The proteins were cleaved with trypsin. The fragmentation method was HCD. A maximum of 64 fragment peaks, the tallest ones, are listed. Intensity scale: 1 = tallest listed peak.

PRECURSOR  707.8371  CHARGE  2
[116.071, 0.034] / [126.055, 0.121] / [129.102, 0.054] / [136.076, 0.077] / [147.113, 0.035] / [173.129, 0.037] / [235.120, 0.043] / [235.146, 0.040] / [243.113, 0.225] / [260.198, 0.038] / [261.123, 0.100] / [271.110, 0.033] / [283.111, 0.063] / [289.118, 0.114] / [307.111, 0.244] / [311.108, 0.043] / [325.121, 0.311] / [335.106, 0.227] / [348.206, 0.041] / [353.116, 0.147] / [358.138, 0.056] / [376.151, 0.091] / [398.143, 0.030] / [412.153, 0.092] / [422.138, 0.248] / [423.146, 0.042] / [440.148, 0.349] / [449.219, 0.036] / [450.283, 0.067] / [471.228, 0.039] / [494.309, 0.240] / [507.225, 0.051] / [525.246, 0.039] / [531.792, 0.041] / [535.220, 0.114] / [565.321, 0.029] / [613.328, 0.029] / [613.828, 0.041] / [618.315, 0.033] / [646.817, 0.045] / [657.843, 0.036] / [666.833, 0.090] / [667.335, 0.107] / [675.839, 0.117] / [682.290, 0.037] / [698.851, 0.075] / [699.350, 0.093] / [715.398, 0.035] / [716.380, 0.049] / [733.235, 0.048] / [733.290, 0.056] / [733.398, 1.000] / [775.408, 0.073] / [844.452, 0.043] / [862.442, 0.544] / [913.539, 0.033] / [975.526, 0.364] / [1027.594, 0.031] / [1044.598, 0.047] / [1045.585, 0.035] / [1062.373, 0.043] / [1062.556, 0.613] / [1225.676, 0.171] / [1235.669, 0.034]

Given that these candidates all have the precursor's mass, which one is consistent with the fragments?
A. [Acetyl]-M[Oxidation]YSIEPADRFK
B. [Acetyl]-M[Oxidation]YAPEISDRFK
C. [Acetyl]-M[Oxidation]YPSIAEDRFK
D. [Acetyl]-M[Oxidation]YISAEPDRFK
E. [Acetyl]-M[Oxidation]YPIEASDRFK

Pick A, [Acetyl]-M[Oxidation]YSIEPADRFK. Matched b and y ions by option: 8 for A, 5 for B, 5 for C, 6 for D and 5 for E.

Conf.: 99%
Fragment annotation: 147.11 (y1) | 450.28 (y3) | 733.40 (y6) | 862.44 (y7) | 975.53 (y8) | 1062.56 (y9) | 353.12 (b2) | 440.15 (b3) | 129.10 (y1-H2O) | 716.38 (y6-NH3) | 289.12 (b2-CH4SO) | 335.11 (b2-H2O) | 376.15 (b3-CH4SO) | 422.14 (b3-H2O) | 535.22 (b4-H2O) | 325.12 (a2) | 412.15 (a3) | 675.84 (prec-CH4SO^2) | 136.08 (immonium Y)